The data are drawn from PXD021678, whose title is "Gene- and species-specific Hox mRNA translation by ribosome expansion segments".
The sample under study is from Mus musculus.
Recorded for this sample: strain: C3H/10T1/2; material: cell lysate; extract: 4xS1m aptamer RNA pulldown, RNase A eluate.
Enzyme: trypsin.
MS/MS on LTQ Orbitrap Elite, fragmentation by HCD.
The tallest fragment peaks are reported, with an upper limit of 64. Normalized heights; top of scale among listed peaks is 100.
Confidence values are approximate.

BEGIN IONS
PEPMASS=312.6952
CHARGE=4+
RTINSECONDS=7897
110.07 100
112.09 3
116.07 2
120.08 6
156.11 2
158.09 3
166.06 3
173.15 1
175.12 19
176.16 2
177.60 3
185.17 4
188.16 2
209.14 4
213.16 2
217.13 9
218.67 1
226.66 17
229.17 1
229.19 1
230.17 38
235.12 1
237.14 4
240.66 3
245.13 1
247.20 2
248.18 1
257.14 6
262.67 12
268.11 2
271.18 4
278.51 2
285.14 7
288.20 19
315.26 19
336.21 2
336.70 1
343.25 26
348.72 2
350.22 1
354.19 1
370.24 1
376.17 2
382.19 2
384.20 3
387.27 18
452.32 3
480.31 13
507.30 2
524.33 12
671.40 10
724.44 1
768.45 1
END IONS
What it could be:
1) (tmt)-LHPFHVIR (99%)
Elemental formula: C57[13C]4H95N16[15N]O11
Monoisotopic mass: 1246.7502 Da
Explained intensity: 88%
Bond coverage: 7 of 7
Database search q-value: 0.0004
Precursor neutral mass: 1246.752 Da
Peak assignments: 175.12 (y1) | 288.20 (y2) | 387.27 (y3) | 524.33 (y4) | 262.67 (y4²⁺) | 671.40 (y5) | 336.21 (y5²⁺) | 768.45 (y6) | 343.25 (b1) | 480.31 (b2) | 240.66 (b2²⁺) | 724.44 (b4) | 158.09 (y1-NH3) | 271.18 (y2-NH3) | 370.24 (y3-NH3) | 507.30 (y4-NH3) | 315.26 (a1) | 452.32 (a2) | 185.17 (internal VI-CO) | 209.14 (internal HV-CO) | 213.16 (internal VI) | 217.13 (internal PF-CO) | 235.12 (internal HP) | 237.14 (internal HV) | 245.13 (internal PF) | 257.14 (internal FH-CO) | 285.14 (internal FH) | 350.22 (internal HVI) | 382.19 (internal HPF) | 384.20 (internal FHV) | 110.07 (immonium H) | 112.09 (immonium R-NH3) | 120.08 (immonium F) | 230.17 (intact tag)